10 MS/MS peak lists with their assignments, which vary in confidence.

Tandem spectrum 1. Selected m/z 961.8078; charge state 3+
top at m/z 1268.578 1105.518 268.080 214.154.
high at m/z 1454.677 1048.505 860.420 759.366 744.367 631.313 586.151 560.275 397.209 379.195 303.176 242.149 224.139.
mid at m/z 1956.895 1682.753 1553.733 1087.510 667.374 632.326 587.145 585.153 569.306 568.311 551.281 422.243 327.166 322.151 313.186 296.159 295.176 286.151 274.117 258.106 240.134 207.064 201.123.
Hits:
1. QIATATVGGKSWEVWYGSTTQAGAEQR with an M+1 precursor (confidence 0.99)
Fragment assignments: 201.123 [internal TV], 214.154 [a2], 224.139 [b2-H2O], 242.149 [b2], 258.106 [internal EQ], 274.117 [internal SW], 286.151 [y2-NH3], 295.176 [b3-H2O], 296.159 [b3-NH3], 303.176 [y2], 313.186 [b3], 397.209 [b4-NH3], 560.275 [y5], 568.311 [b6-H2O], 631.313 [y6], 667.374 [b7-H2O], 759.366 [y7], 860.420 [y8], 1048.505 [y10], 1087.510 [y11-H2O], 1105.518 [y11], 1268.578 [y12], 1454.677 [y13], 1553.733 [y14], 1682.753 [y15]

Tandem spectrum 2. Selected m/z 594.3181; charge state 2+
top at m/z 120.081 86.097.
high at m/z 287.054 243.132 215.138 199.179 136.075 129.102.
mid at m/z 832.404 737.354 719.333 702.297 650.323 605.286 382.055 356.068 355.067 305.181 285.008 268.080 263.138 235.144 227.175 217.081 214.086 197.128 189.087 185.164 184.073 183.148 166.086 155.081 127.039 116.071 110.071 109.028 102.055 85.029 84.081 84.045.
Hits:
1. ELLLNANDGTK (confidence 0.90)
Fragment assignments: 84.045 [imm(E-H2O)], 84.081 [imm(K-NH3)], 86.097 [imm(L/I)], 102.055 [a1], 129.102 [y1-H2O], 215.138 [a2], 243.132 [b2], 305.181 [y3], 605.286 [y6], 702.297 [y7-NH3], 719.333 [y7], 832.404 [y8]

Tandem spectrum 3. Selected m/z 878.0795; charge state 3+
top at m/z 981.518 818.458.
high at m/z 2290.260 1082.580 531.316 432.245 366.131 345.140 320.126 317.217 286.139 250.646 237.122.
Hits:
1. ALYSDAATGTYSSSSSTYSSIVDAVK with an M+1 precursor (confidence 0.60)
Fragment assignments: 286.139 [internal VDA], 317.217 [y3], 345.140 [internal SDAA], 366.131 [internal YSD], 432.245 [y4], 531.316 [y5], 818.458 [y8], 981.518 [y9], 1082.580 [y10]

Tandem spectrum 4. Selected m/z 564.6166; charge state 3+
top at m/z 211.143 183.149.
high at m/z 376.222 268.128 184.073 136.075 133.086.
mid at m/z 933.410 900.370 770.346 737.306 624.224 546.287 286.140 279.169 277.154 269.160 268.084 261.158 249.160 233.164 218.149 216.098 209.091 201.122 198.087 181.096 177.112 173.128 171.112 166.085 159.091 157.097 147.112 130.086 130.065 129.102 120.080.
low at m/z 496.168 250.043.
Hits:
1. VGGTVTTSNHFNAWAK with an M+2 precursor (confidence 0.50)
Fragment assignments: 120.080 [imm(F)], 129.102 [a2], 130.086 [y1-NH3], 147.112 [y1], 157.097 [b2], 159.091 [imm(W)], 201.122 [y2-NH3], 218.149 [y2]

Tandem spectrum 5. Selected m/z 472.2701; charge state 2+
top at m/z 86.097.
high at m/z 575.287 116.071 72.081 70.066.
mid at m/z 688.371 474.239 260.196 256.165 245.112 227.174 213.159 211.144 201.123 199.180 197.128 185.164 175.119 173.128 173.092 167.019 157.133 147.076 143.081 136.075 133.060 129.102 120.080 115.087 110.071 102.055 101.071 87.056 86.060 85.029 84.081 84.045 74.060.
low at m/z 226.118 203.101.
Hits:
1. AALLTANNR (confidence 0.99)
Fragment assignments: 74.060 [imm(T)], 86.097 [imm(L/I)], 87.056 [imm(N)], 115.087 [a2], 143.081 [b2], 175.119 [y1], 256.165 [b3], 474.239 [y4], 575.287 [y5], 688.371 [y6]

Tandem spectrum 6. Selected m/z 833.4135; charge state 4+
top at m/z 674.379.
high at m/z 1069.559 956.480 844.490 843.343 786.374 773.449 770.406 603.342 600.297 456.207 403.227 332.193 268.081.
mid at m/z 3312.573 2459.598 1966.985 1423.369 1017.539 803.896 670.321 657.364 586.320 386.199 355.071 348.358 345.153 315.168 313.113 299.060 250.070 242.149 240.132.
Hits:
1. AVAGDKEVWITETGWPVSGDSQGDAVASIANAK with an M+1 precursor (confidence 0.85)
Fragment assignments: 242.149 [b3], 315.168 [y3-NH3], 332.193 [y3], 345.153 [internal TGW], 386.199 [y4-NH3], 403.227 [y4], 456.207 [internal PVSGD], 586.320 [y6-NH3], 603.342 [y6], 657.364 [y7-NH3], 674.379 [y7], 770.406 [b8], 773.449 [y8], 786.374 [y17-H2O++], 844.490 [y9], 956.480 [b9], 1069.559 [b10], 1966.985 [b19-NH3]

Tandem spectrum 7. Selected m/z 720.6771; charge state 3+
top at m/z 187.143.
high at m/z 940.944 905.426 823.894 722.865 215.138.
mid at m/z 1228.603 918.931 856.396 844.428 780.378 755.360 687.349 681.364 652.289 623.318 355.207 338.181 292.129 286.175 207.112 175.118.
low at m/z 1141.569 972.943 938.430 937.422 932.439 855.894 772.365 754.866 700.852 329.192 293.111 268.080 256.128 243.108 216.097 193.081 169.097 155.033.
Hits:
1. TLAYSDAQSGTRYPQTPM(+15.99)R with an M+1 precursor (confidence 0.65)
Fragment assignments: 175.118 [y1], 187.143 [a2], 215.138 [b2], 216.097 [internal QS], 286.175 [b3], 355.207 [y3-CH4SO], 681.364 [y6-CH4SO], 722.865 [y13-CH4SO++], 754.866 [y13++], 823.894 [y15-CH4SO++], 844.428 [y7-CH4SO], 855.894 [y15++], 856.396 [y15++ isotope], 937.422 [b9], 938.430 [b9 isotope], 940.944 [y17-CH4SO++], 972.943 [y17++]

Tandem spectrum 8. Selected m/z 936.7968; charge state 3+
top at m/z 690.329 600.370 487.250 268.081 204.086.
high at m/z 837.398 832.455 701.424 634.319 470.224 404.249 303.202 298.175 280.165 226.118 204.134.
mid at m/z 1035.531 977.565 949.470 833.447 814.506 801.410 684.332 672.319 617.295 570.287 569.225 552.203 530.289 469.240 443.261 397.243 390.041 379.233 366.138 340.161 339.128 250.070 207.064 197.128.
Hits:
1. EAASKGSAVTTPQNNDEEYLTPVTVGK with an M+2 precursor (confidence 0.70)
2. EAASKGSAVTTPQN(+0.98)NDEEYLTPVTVGK with an M+1 precursor (confidence 0.10)
3. EAASKGSAVTTPQNN(+0.98)DEEYLTPVTVGK with an M+1 precursor (confidence 0.05)
Fragment assignments for the first candidate: 204.134 [y2], 280.165 [internal TPV-H2O], 298.175 [internal TPV], 303.202 [y3], 340.161 [internal PQN], 397.243 [internal PVTV], 404.249 [y4], 469.240 [b5-H2O], 470.224 [b5-NH3], 487.250 [b5], 600.370 [y6], 684.332 [b8-H2O], 701.424 [y7], 801.410 [b9], 814.506 [y8], 977.565 [y9]

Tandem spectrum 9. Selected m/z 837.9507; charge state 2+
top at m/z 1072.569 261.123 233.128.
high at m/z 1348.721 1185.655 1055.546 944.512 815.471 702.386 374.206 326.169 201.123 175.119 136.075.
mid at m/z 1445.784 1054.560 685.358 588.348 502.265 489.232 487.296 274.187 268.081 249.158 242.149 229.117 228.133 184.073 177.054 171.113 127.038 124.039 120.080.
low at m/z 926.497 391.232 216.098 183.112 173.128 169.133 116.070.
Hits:
1. DLPYLQELNTNVVR with an M+1 precursor (confidence 0.99)
Fragment assignments: 136.075 [imm(Y)], 175.119 [y1], 201.123 [a2], 216.098 [internal NT], 228.133 [internal LN], 229.117 [b2], 233.128 [internal PY-CO], 242.149 [internal LQ], 261.123 [internal PY], 274.187 [y2], 326.169 [b3], 374.206 [internal LPY], 487.296 [y4], 489.232 [b4], 502.265 [internal PYLQ], 588.348 [y5], 685.358 [y6-NH3], 702.386 [y6], 815.471 [y7], 926.497 [y8-H2O], 944.512 [y8], 1054.560 [y9-H2O], 1055.546 [y9-NH3], 1072.569 [y9], 1185.655 [y10], 1348.721 [y11]

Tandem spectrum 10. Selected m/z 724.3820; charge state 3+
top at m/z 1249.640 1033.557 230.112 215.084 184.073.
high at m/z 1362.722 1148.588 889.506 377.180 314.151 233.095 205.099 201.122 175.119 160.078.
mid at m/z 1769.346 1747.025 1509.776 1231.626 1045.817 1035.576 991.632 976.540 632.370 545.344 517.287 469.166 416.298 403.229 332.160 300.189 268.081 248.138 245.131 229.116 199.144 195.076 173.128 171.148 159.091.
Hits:
1. MTVVTQFITDGSGSLSEIKR with an M+2 precursor (confidence 0.99)
Fragment assignments: 171.148 [internal VV-CO], 173.128 [internal TV-CO], 175.119 [y1], 199.144 [internal VV], 201.122 [internal TV], 205.099 [a2], 215.084 [b2-H2O], 230.112 [internal TQ], 233.095 [b2], 300.189 [internal TVV], 314.151 [b3-H2O], 332.160 [b3], 377.180 [internal TQF], 416.298 [y3], 517.287 [y10++], 545.344 [y4], 632.370 [y5], 889.506 [y8], 976.540 [y9], 1033.557 [y10], 1148.588 [y11], 1231.626 [y12-H2O], 1249.640 [y12], 1362.722 [y13], 1509.776 [y14]

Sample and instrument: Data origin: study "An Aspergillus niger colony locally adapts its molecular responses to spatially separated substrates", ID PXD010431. Derived from Aspergillus niger. Conditions of this sample: extract: tryptic peptides. Digestion was done with trypsin. Instrument for these spectra: Q Exactive.